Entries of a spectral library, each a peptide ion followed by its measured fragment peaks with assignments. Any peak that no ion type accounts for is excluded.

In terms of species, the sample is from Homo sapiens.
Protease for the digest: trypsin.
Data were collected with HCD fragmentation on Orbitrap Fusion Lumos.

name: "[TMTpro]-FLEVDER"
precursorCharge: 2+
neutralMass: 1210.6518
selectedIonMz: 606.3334
mz_array: [158.092, 175.119, 286.151, 287.135, 304.162, 305.215, 402.162, 419.189, 424.289, 452.283, 518.257, 565.367, 666.415, 694.410, 760.383, 793.478, 908.504, 1037.541]
intensity_array: [3, 22, 3, 5, 100, 2, 2, 2, 3, 11, 6, 8, 2, 16, 3, 5, 35, 2]
annotation: ["y1-NH3", "y1", "y2-H2O", "y2-NH3", "y2", "tag ion", "y3-NH3", "y3", "a1", "b1", "y4", "b2", "a3", "b3", "y6", "b4", "b5", "b6"]
Probability: 0.99

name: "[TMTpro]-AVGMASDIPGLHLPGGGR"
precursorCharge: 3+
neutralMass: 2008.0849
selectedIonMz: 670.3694
mz_array: [110.071, 155.081, 223.155, 251.150, 347.193, 376.252, 405.224, 426.209, 443.236, 475.320, 480.772, 518.308, 532.342, 537.314, 537.816, 556.320, 663.382, 693.379, 734.419, 863.484, 936.477, 960.536, 1021.566, 1049.562, 1073.620]
intensity_array: [12, 8, 6, 12, 7, 16, 15, 6, 84, 15, 41, 16, 34, 5, 7, 30, 41, 25, 14, 17, 100, 92, 5, 22, 5]
annotation: ["imm H", "int(PG)", "int(LH-CO)", "int(LH)", "y7 2+", "b1", "int(PGLH)", "y5-NH3", "y5", "b2", "y10 2+", "int(PGLHL)", "b3", "y11 2+", "y11 2+ isotope", "y6", "b4", "y7", "b5", "y9", "b7", "y10", "a8", "b8", "y11"]
Probability: 0.99

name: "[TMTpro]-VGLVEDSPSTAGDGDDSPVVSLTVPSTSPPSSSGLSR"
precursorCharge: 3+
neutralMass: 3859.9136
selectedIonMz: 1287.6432
mz_array: [169.133, 197.128, 284.160, 296.196, 383.229, 404.283, 444.232, 574.388, 673.457, 790.405, 802.501, 870.432, 887.458, 917.526, 974.490, 1004.559, 1075.537, 1162.569, 1188.642, 1241.610, 1259.622, 1271.681, 1289.690, 1342.717, 1358.689, 1360.728, 1459.738, 1532.775, 1659.854, 1819.853, 1888.875, 1906.882]
intensity_array: [5, 5, 3, 3, 5, 5, 4, 5, 9, 3, 6, 3, 22, 13, 7, 19, 2, 3, 4, 4, 100, 3, 6, 4, 6, 12, 9, 4, 5, 3, 3, 7]
annotation: ["int(PV-CO)", "int(PV)", "int(SPV)", "int(PVV)", "int(SPVV)", "b1", "y9 2+", "b3", "b4", "y8", "b5", "y9-NH3", "y9", "b6", "y10", "b7", "y11", "y12", "b9", "y13-H2O", "y13", "b10-H2O", "b10", "b11-H2O", "y14", "b11", "y15", "b13", "y17", "b16", "b17-H2O", "b17"]
Probability: 0.99